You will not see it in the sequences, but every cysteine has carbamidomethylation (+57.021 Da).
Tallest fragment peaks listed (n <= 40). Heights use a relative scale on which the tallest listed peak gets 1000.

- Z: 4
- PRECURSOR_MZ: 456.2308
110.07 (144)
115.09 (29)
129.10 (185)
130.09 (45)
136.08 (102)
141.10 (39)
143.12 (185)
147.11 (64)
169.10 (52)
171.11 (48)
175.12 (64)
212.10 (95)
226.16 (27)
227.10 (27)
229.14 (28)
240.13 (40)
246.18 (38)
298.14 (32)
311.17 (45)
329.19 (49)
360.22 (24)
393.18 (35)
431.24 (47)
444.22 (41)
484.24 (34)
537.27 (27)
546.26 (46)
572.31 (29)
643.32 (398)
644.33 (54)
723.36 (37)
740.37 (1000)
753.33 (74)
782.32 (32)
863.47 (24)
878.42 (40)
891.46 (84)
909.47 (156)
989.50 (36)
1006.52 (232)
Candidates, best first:
1. KPEEKPAEPPM(+15.99)DPNVK (confident)
Chemical formula: C79H128N20O27S
Theoretical neutral mass: 1820.8979 Da
Precursor error: -2.1 ppm
Matched intensity: 29%
Cleavages seen: 9 of 15
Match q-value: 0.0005
Organism: Spodoptera frugiperda
Order taken from the database: K1-P2, K5-E8, P10-M11
Peak identities: 1006.52 b9, 129.10 y1-18, 909.47 b8, 891.46 b8-18, 147.11 y1, 169.10 b3-18^2, 311.17 int(PNV), 130.09 y1-17, 246.18 y2, 989.50 b9-17, 484.24 b4, 298.14 int(PAE), 572.31 y5, 229.14 y4^2, 226.16 b2, 360.22 y3

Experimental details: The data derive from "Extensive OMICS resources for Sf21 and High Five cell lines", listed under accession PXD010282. The study covers Spodoptera frugiperda and Trichoplusia ni. Sample details: strain: Sf21; material: cells; extract: tryptic peptides, high pH reversed-phase prefractionated; method: MaxQuant Andromeda peak list, HCD FTMS. Protease for the digest: trypsin. Peaks come from MaxQuant's processed lists, in which most multiply charged fragments are given as 1+.